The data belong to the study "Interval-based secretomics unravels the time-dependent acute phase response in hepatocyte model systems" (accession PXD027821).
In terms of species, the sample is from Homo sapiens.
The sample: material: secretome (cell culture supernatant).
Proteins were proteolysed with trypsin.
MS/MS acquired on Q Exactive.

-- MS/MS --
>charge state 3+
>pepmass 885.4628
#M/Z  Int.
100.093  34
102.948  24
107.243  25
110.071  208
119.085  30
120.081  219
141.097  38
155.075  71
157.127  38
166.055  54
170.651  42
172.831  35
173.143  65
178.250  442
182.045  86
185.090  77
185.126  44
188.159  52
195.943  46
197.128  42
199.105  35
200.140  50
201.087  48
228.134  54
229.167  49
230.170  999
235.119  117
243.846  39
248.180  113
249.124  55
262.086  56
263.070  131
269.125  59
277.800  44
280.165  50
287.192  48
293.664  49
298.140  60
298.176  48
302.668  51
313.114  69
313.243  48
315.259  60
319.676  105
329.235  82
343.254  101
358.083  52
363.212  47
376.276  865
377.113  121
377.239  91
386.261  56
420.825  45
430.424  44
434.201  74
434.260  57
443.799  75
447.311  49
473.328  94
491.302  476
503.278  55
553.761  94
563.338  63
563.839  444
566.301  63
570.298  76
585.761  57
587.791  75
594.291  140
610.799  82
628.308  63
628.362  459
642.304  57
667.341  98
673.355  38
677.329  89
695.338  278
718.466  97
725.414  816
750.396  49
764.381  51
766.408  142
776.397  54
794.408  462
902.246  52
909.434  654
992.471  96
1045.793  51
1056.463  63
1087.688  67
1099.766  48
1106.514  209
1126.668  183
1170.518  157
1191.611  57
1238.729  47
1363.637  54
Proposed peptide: (tmt)-FGC(cam)TVDM(ox)NIALTTFIPHDK(tmt)
Est. probability: 0.99
Lower-ranked matches: none
PTMs: a TMT 6/10/11-plex tag on the N-terminus, carbamidomethylation on C3, oxidation on M7 and a TMT 6/10/11-plex tag on K19 | Formula: C113[13C]8H190N26[15N]2O34S2 | Mass error: +0.6 ppm | Share of listed intensity explained: 61% | Bond coverage: 12 of 18 | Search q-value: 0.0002 | Protein match: Glycogen debranching enzyme (AGL, P35573) | Species: Homo sapiens | Order taken from the database: I9-I15
Peak annotations: 110.071 -> imm H, 120.081 -> imm F, 200.140 -> int. NI-CO, 228.134 -> int. NI, 230.170 -> intact tag, 235.119 -> int. PH, 249.124 -> int. TF, 262.086 -> int. C(cam)T, 263.070 -> int. DM(ox), 363.212 -> y4++, 376.276 -> y1+, 377.113 -> int. DM(ox)N, 377.239 -> b1+, 434.260 -> b2+, 491.302 -> y2+, 566.301 -> a3+, 594.291 -> b3+, 628.362 -> y3+, 667.341 -> a4+, 677.329 -> b4-H2O+, 695.338 -> b4+, 725.414 -> y4+, 766.408 -> a5+, 776.397 -> b5-H2O+, 794.408 -> b5+, 909.434 -> b6+, 992.471 -> b7-CH4SO+, 1056.463 -> b7+, 1106.514 -> b8-CH4SO+, 1170.518 -> b8+